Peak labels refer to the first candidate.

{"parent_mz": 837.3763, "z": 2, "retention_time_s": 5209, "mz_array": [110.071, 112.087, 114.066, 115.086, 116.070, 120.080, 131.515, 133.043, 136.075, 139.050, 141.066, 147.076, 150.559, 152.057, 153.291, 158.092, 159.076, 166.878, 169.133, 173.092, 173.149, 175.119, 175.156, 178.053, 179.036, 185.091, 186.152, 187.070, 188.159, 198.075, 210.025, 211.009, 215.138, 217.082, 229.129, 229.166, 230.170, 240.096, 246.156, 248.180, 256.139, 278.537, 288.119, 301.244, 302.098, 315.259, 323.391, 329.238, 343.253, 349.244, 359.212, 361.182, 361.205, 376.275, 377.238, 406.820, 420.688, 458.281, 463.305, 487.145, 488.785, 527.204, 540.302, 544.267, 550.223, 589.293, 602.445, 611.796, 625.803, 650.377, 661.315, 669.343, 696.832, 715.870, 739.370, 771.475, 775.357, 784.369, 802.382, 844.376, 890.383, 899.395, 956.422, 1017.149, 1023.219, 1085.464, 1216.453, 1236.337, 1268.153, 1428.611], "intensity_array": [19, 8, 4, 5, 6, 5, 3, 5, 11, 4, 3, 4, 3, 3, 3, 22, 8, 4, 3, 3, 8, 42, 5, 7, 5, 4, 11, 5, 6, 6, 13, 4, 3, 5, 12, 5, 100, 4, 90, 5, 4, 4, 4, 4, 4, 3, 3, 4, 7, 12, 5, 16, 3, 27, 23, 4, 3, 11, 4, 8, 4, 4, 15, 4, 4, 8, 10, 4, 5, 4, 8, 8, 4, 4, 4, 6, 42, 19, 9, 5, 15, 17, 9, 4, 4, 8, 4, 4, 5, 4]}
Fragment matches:
- 175.119: y1
- 246.156: y2
- 361.182: y3
- 589.293: y5
- 775.357: y7
- 890.383: y8
- 377.238: b1
- 540.302: b2
- 669.343: b3
- 784.369: b4
- 899.395: b5
- 956.422: b6
- 1085.464: b7
- 158.092: y1-NH3
- 229.129: y2-NH3
- 349.244: a1
- 159.076: internal GQ(deam)-CO
- 187.070: internal GQ(deam)
- 302.098: internal N(deam)GQ(deam)
- 112.087: immonium R-NH3
- 120.080: immonium F
- 136.075: immonium Y
- 230.170: tag ion
Plausible peptides:
  (tmt)-FYEDN(deam)GQ(deam)LDDAR: confident, 99%
Formula: C69[13C]4H105N16[15N]O28 | Calculated monoisotopic mass: 1672.7420 Da | Precursor error: -2.3 ppm | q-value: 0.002 | Species: Homo sapiens | Observed mass: 1672.738 Da | Order not shown by the fragments: L8-D9

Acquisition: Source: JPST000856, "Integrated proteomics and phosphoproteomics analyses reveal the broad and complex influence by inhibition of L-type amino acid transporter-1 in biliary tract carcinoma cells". Species of origin: Homo sapiens. Cells treated with JPH203 for 1 day; proteins digested, TMT-labelled, phosphopeptides enriched by immobilized metal affinity chromatography (IMAC) or whole proteome analysed; fractionated; LC-MS/MS on Q Exactive with MS2-based TMT quantitation. Sample details: strain: HuCCT1; material: biliary tract cancer cells; extract: whole proteome. Digestion: trypsin. MS instrument: Q Exactive.